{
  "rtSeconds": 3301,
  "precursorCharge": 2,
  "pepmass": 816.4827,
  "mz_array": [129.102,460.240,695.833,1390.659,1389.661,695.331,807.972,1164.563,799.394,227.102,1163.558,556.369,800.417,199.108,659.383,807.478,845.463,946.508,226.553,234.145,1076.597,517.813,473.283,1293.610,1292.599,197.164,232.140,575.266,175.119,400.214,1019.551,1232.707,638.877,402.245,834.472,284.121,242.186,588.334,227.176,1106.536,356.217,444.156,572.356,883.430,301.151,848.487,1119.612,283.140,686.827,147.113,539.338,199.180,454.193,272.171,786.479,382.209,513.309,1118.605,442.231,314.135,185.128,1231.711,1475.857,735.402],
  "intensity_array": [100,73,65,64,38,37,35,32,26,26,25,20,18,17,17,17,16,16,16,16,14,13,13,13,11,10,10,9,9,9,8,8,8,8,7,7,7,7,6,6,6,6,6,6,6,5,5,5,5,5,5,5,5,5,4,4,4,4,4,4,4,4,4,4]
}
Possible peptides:
#1 ILEIEHLLDRKPR - almost certain
Modifications: none; Formula: C73H126N22O20; Precursor error: -0.6 ppm; Share of listed intensity explained: 16%; Protein: Carbohydrate ABC transporter ATP-binding protein, CUT1 family (Ferpe_0412, H9UAK9); Protein's organism: Fervidobacterium pennivorans
Annotated peaks: 175.12: y1 | 272.17: y2 | 556.37: y4 | 517.81: y8^2 | 638.88: y10^2 | 227.18: b2 | 356.22: b3 | 735.40: b6 | 848.49: b7 | 1076.60: b9 | 1232.71: b10 | 539.34: y4-NH3 | 199.18: a2 | 807.48: p-H2O^2 | 807.97: p-NH3^2

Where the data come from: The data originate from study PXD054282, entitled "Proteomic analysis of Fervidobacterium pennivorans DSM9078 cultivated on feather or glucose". The sample comes from Fervidobacterium pennivorans DSM 9078. The sample: strain: DSM 9078; genome: CP003260. Protease used: trypsin. The spectra were recorded on Orbitrap Exploris 480.